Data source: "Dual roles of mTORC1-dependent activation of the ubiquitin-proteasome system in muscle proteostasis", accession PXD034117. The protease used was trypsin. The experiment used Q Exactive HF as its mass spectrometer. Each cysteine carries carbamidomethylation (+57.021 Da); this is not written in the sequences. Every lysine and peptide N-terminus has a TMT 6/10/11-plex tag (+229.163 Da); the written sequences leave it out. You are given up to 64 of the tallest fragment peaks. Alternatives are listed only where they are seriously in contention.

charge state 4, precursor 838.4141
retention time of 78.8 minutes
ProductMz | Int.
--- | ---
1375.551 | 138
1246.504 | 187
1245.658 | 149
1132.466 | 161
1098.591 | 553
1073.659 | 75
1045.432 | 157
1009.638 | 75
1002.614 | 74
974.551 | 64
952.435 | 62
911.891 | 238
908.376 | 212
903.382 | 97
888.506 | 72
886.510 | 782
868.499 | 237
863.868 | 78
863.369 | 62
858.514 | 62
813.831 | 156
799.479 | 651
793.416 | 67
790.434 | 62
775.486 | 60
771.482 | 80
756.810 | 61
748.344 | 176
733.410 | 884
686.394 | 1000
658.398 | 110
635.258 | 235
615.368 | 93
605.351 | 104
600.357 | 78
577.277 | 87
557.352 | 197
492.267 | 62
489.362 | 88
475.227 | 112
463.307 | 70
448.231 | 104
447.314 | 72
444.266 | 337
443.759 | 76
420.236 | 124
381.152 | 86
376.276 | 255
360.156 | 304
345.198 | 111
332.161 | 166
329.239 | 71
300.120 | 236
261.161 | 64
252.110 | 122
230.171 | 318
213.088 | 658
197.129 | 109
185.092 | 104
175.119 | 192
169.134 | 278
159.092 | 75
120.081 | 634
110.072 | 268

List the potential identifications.
VDLEISPDFLAVPVGGHENSHCICGNER
How sure: 0.99

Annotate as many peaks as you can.
686.39 b4, 886.51 b6, 213.09 int. PD, 799.48 b5, 120.08 Imm-F, 1098.59 b8, 444.27 b2, 230.17 tag ion, 360.16 int. PDF, 169.13 int. VP-CO, 110.07 Imm-H, 911.89 y16++, 868.50 b6-H2O, 300.12 int. SPD, 635.26 y5, 908.38 y7, 557.35 b3, 175.12 y1, 1246.50 y10, 748.34 y6, 1132.47 y9, 1045.43 y8, 813.83 y14++, 1245.66 b9, 1375.55 y11, 252.11 int. GGH, 475.23 y4, 658.40 a4, 197.13 int. VP, 448.23 int. PVGGH, 185.09 int. SP, 903.38 y16-NH3++, 577.28 int. PVGGHE, 381.15 int. HEN, 771.48 a5, 863.87 y15++ M+1, 329.24 b1, 261.16 int. FL, 858.51 a6, 863.37 y15++, 756.81 y12++

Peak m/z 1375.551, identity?
The ion y11 accounts for m/z 1375.551: the last 11 residues (ENSHCICGNER), charge 1+.